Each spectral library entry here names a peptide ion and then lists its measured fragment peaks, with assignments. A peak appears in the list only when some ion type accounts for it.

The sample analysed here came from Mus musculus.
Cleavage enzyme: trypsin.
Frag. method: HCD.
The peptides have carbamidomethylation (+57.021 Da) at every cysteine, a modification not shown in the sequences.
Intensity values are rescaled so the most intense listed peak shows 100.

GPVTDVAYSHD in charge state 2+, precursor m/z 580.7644
<pre>
• 110.071 — 42.0 <imm H>
• 127.087 — 57.2 <a2>
• 136.076 — 14.2 <imm Y>
• 155.081 — 100.0 <b2>
• 225.098 — 9.6 <internal SH>
• 226.155 — 17.5 <a3>
• 254.149 — 18.4 <b3>
• 271.103 — 28.9 <y2>
• 358.135 — 26.9 <y3>
• 521.198 — 16.8 <y4>
• 592.234 — 19.6 <y5>
• 691.301 — 14.9 <y6>
• 806.329 — 13.0 <y7>
• 907.379 — 28.9 <y8>
</pre>
Probability correct: 0.99